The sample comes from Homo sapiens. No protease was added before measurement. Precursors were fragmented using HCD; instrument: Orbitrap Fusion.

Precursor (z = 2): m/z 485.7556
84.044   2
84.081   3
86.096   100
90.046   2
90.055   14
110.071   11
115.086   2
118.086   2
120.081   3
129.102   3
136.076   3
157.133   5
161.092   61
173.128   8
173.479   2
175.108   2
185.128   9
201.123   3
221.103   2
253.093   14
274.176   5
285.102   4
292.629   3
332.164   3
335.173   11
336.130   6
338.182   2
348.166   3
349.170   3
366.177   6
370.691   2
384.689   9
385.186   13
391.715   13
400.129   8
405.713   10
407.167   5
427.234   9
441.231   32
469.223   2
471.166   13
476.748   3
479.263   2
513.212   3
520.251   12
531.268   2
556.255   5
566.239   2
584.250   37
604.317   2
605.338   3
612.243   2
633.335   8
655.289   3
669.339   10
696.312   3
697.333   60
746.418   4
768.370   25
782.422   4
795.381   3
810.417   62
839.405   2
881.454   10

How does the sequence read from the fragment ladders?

Precursor at m/z 485.7556 and 2+, hence neutral mass 969.497 Da.

y ions, from the C-terminus, starting at water plus a proton (19.018):
y1 90.055: +71.037 = A
y2 161.092: +71.037 = A
y3 274.176: +113.084 = L/I
MH+ - last y ion: 696.33 = residues left unassigned

In the b series, reading runs from the N-terminus and begins at a proton (1.007):
b2 185.128: +184.121 = a gap that may be A + L/I (this step gives no order)
b3 332.164: +147.036 = M(+15.99)
b4 469.223: +137.059 = H
b5 584.250: +115.027 = D
b6 697.333: +113.083 = L/I
b7 810.417: +113.084 = L/I
b8 881.454: +71.037 = A
(MH+ - H2O) less the final b ion: 71.04 = A

Together the steps give [184.121]M(ox)HDLLAA, with each open stretch written as its mass. Leu and Ile weigh the same, so both are written L.

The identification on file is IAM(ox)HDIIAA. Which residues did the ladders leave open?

184.121 Da is IA, whose residues add up to 184.121.
The whole peptide comes to 969.495 Da, against 969.497 measured.

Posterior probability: 0.99
Peak labels:
mz,ion
86.096,imm L/I
90.055,y1
110.071,imm H
157.133,a2
161.092,y2
185.128,b2
253.093,internal-HD
274.176,y3
285.102,internal-M(ox)H
292.629,b5^2
332.164,b3
349.170,b6^2
366.177,internal-HDI
384.689,y7-H2O^2
400.129,internal-M(ox)HD
405.713,b7^2
441.231,b8^2
469.223,b4
471.166,internal-AM(ox)HD
476.748,p-H2O^2
479.263,internal-HDII
513.212,internal-M(ox)HDI
520.251,b5-CH4SO
556.255,a5
566.239,b5-H2O
584.250,b5
633.335,b6-CH4SO
669.339,a6
697.333,b6
746.418,b7-CH4SO
768.370,y7-H2O
782.422,a7
810.417,b7
839.405,y8-H2O
881.454,b8